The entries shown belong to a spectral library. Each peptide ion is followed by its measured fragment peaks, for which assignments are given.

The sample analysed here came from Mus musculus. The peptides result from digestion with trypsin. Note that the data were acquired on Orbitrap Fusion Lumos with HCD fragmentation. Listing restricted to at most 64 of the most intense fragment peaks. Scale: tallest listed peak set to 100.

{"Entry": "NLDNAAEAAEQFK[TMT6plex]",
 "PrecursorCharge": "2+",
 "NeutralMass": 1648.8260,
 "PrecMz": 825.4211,
 "peaks": [[178.2024, 100], [376.2755, 96, "y1+"], [923.5220, 81], [523.3441, 76, "y2+"], [200.1391, 72, "a2+"], [230.1698, 70, "cleaved tag"], [1123.6013, 64], [852.4852, 61], [1052.5648, 61], [922.5193, 53, "y6+"], [651.4024, 53, "y3+"], [851.4822, 53, "y5+"], [781.4483, 50, "y4+ iso1"], [780.4451, 49, "y4+"], [228.1340, 37, "b2+"], [1051.5618, 36, "y7+"], [1122.6003, 33, "y8+"], [301.1138, 30, "DNA internal"], [230.0767, 27, "DN internal"], [343.1611, 24, "b3+"], [528.2408, 23, "b5+"], [211.1074, 23, "b2-NH3+"], [1194.6383, 22], [183.1125, 18], [136.0755, 18], [634.3760, 17, "y3-NH3+"], [511.2155, 16, "b5-NH3+"], [854.4493, 15], [440.1776, 13, "b4-NH3+"], [1308.6849, 13], [1034.5498, 13], [353.1456, 13], [424.1827, 13], [272.1239, 12, "AAE internal"], [582.2521, 12, "b6-NH3+"], [1423.7106, 12], [186.0870, 11, "NA internal"], [483.2200, 10], [201.1231, 10], [201.0867, 10, "AE internal"], [249.1592, 10], [213.0865, 9], [569.3150, 9], [457.2038, 9, "b4+"], [257.1241, 9, "NAA internal"], [762.4351, 9, "y4-H2O+"], [227.1024, 9], [554.2563, 8], [633.3918, 8, "y3-H2O+"], [433.2974, 8], [898.4696, 8], [1033.5492, 8, "y7-H2O+"], [155.1176, 8], [369.1764, 8], [326.1345, 8, "b3-NH3+"], [371.1560, 7], [414.1977, 7, "LDNA internal"], [355.1245, 7], [185.1644, 7], [141.1020, 7], [423.1509, 7], [175.1185, 7], [308.1236, 7], [1278.6801, 7]]}
Confidence: firm, 99%

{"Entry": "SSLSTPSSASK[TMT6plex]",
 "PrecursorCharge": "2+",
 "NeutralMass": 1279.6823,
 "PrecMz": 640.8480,
 "peaks": [[805.4617, 100, "y6+"], [708.4092, 24, "y5+"], [621.3771, 20, "y4+"], [463.3080, 18, "y2+"], [270.1448, 15, "b3-H2O+"], [534.3453, 14, "y3+"], [376.2758, 12, "y1+"], [993.5416, 8, "y8+"], [403.2347, 7, "y6++"], [230.1701, 7, "cleaved tag"], [906.5086, 7, "y7+"], [957.5203, 6], [175.0712, 6, "b2+"], [178.1992, 5], [357.1772, 5, "b4-H2O+"], [787.4517, 5, "y6-H2O+"], [178.2059, 4], [171.0764, 4, "ST-H2O internal"], [292.0931, 3], [185.0919, 3, "PS internal"], [440.2140, 3], [201.1234, 3, "SL internal"], [288.1554, 3, "b3+"], [482.3080, 3], [327.1297, 3], [157.0972, 3, "PS-CO internal"], [690.3975, 3, "y5-H2O+"], [608.8322, 2], [147.0763, 2, "a2+"], [272.1243, 2, "PSS internal"], [282.1084, 2], [458.2250, 2, "b5-H2O+"], [718.3947, 2], [284.1606, 2], [183.1125, 2, "SL-H2O internal"], [254.1138, 2, "PSS-H2O internal"], [862.4849, 2], [310.1038, 2], [343.1615, 2, "PSSA internal"], [266.1499, 2], [326.1716, 2], [240.0976, 2], [173.1282, 2, "SL-CO internal"], [222.1236, 2], [345.1414, 2], [213.0871, 1], [258.1084, 1], [375.1878, 1, "b4+"], [575.8463, 1], [603.3652, 1, "y4-H2O+"], [339.1652, 1], [453.7590, 1, "y7++"], [189.0869, 1, "ST internal"], [394.2296, 1, "y6-H2O++"], [157.0606, 1, "b2-H2O+"], [444.7533, 1, "y7-H2O++"], [309.1198, 1], [268.1291, 1], [422.2035, 1], [252.1341, 1], [231.0979, 1]]}
Confidence: firm, 99%

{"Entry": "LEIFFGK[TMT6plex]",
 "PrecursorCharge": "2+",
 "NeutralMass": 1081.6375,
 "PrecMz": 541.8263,
 "peaks": [[580.3661, 100, "y3+"], [243.1340, 85, "b2+"], [433.2977, 82, "y2+"], [727.4344, 67, "y4+"], [215.1392, 46, "a2+"], [120.0808, 24, "Imm-F"], [230.1703, 20, "cleaved tag"], [233.1649, 18, "IF-CO internal"], [376.2762, 18, "y1+"], [840.5183, 15, "y5+"], [178.2012, 8], [267.1495, 8, "FF-CO internal"], [261.1600, 8, "IF internal"], [519.3134, 8], [356.2185, 8, "b3+"], [345.1813, 5], [448.2764, 4], [516.3145, 4], [295.1443, 4, "FF internal"], [175.1190, 4], [197.1287, 3], [650.3538, 3, "b5+"], [390.2029, 2, "EIF internal"], [403.2304, 2], [301.2075, 2], [377.2394, 2], [491.3185, 2], [408.2288, 2, "IFF internal"], [629.3986, 2], [317.1864, 2], [489.3603, 2], [287.1352, 2], [969.5604, 1, "y6+"], [951.5502, 1, "y6-H2O+"], [432.2946, 1], [173.1497, 1], [290.6868, 1], [225.1234, 1, "b2-H2O+"], [473.3285, 1], [338.2079, 1, "b3-H2O+"], [458.2654, 1]]}
Confidence: firm, 99%

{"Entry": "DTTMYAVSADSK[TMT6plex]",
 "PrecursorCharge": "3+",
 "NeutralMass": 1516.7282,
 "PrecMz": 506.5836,
 "peaks": [[463.3076, 100, "y2+"], [578.3344, 91, "y3+"], [376.2756, 80, "y1+"], [178.2010, 55], [230.1700, 45, "cleaved tag"], [736.4030, 37, "y5+"], [300.1190, 29, "b3-H2O+"], [136.0756, 26, "Imm-Y"], [649.3713, 23, "y4+"], [282.1083, 23], [189.0869, 19, "a2+"], [144.0654, 19], [159.0763, 14, "SA internal"], [560.3236, 14, "y3-H2O+"], [120.0807, 12], [267.1162, 11, "MY-CO internal"], [718.3917, 11, "y5-H2O+"], [235.1074, 11, "YA internal"], [199.0711, 10, "b2-H2O+"], [366.1481, 10, "MYA internal"], [233.0951, 10, "TM internal"], [647.2484, 10], [217.0818, 9, "b2+"], [396.1586, 8, "TMY internal"], [665.2594, 8, "b6-H2O+"], [207.1126, 8, "YA-CO internal"], [143.1178, 7], [295.1114, 7, "MY internal"], [205.1004, 7, "TM-CO internal"], [431.1589, 7, "b4-H2O+"], [477.3221, 7], [680.4336, 7], [173.1284, 6], [318.1295, 6, "b3+"], [157.0972, 6], [274.1030, 6, "SAD internal"], [187.0712, 5, "AD internal"], [631.3610, 5, "y4-H2O+"], [178.2074, 5], [906.5057, 5, "y7+"], [312.1781, 5], [489.3590, 5], [378.1475, 5, "TMY-H2O internal"], [413.1487, 5], [175.0712, 5], [449.1686, 5, "b4+"], [682.4358, 5], [185.0922, 5], [171.0762, 5], [445.2968, 5, "y2-H2O+"], [835.4683, 4, "y6+"], [612.2354, 4, "b5+"], [240.1340, 4], [183.1490, 4], [201.1232, 4], [175.1189, 4], [683.2720, 4, "b6+"], [594.2225, 4, "b5-H2O+"], [187.1079, 4, "VS internal"], [768.3154, 4], [447.3125, 3], [280.6653, 3, "y3-H2O++"], [173.1496, 3], [539.3391, 3]]}
Confidence: firm, 99%

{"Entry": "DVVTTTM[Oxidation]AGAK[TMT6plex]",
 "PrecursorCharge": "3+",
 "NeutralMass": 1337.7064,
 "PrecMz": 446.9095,
 "peaks": [[187.1079, 100, "a2+"], [504.3351, 58, "y3+"], [575.3723, 53, "y4+"], [376.2764, 40, "y1+"], [215.1030, 20, "b2+"], [658.4092, 15, "y5-CH4SO+"], [230.1705, 14, "cleaved tag"], [142.0864, 10], [185.0923, 9, "TT-H2O internal"], [178.2008, 6], [759.4570, 6, "y6-CH4SO+"], [169.0974, 6], [201.1237, 6, "VT internal"], [268.1296, 5], [361.0267, 5], [249.0907, 5, "TM[Oxidation] internal"], [722.4077, 5, "y5+"], [585.3566, 4], [286.1403, 4], [173.1287, 4, "VT-CO internal"], [183.1130, 4, "VT-H2O internal"], [214.0536, 4], [219.0802, 4, "M[Oxidation]A internal"], [167.0817, 3], [191.0851, 3, "M[Oxidation]A-CO internal"], [641.3831, 3], [371.2271, 3], [314.1718, 3, "b3+"], [367.1981, 3], [266.1505, 3], [293.1822, 3], [385.2088, 3], [860.5038, 3, "y7-CH4SO+"], [157.0974, 3], [175.1079, 3, "TT-CO internal"], [284.1610, 3], [329.7086, 3], [433.1758, 3], [231.0800, 2, "TM[Oxidation]-H2O internal"], [359.0292, 2], [631.3866, 2], [170.0813, 2], [151.0630, 2], [415.2196, 2, "b4+"], [203.1031, 2, "TT internal"], [224.1034, 2], [155.0818, 2], [481.2803, 2], [320.1279, 2, "TM[Oxidation]A internal"], [581.2935, 2], [332.1278, 2], [741.4451, 2], [532.2446, 2], [823.4548, 2, "y6+"], [250.1190, 1], [433.2980, 1], [444.7457, 1], [150.0552, 1], [480.2465, 1], [380.2330, 1], [514.2339, 1], [563.2827, 1], [149.0451, 1], [331.2545, 1]]}
Confidence: firm, 99%